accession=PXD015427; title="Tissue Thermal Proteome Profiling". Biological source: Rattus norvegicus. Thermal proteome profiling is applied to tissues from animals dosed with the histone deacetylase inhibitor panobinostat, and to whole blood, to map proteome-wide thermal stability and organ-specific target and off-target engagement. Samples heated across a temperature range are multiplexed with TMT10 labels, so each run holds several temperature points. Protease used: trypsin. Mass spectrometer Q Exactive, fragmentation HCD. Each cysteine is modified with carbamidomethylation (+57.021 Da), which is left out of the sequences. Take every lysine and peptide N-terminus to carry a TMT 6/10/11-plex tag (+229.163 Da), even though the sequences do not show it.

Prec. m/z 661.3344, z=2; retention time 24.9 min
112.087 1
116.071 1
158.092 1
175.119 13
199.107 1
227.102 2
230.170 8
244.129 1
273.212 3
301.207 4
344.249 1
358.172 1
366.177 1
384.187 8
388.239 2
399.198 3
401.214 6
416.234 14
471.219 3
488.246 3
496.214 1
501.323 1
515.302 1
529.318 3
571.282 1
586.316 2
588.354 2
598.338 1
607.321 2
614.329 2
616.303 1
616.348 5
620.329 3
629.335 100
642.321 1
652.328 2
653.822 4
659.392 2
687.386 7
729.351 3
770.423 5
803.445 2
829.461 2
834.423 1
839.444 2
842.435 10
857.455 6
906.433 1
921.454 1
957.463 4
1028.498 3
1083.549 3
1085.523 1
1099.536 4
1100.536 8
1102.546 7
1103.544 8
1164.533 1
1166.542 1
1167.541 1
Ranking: {"ADLSAM(ox)SPER": 0.99}
Mods: oxidation on M6 | Chemical formula: C51[13C]4H93N14[15N]O20S | Theoretical neutral mass: 1320.6547 Da | Precursor mass error: -0.3 ppm | Share of listed intensity explained: 76% | Backbone bonds with an ion: 8 of 9 | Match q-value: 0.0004 | Organism: Rattus norvegicus | Observed mass: 1320.654 Da | Order not fixed by the main ion series: P8-E9
Marked peaks: 175.119 = y1; 401.214 = y3; 488.246 = y4; 906.433 = y8; 301.207 = b1; 416.234 = b2; 529.318 = b3; 616.348 = b4; 687.386 = b5; 834.423 = b6; 921.454 = b7; 158.092 = y1-NH3; 384.187 = y3-NH3; 471.219 = y4-NH3; 571.282 = y5-CH4SO; 642.321 = y6-CH4SO; 729.351 = y7-CH4SO; 842.435 = y8-CH4SO; 957.463 = y9-CH4SO; 598.338 = b4-H2O; 770.423 = b6-CH4SO; 857.455 = b7-CH4SO; 1083.549 = b9-CH4SO; 273.212 = a1; 388.239 = a2; 501.323 = a3; 588.354 = a4; 659.392 = a5; 629.335 = parent-CH4SO++; 652.328 = parent-H2O++; 112.087 = Imm-R-NH3; 230.170 = cleaved tag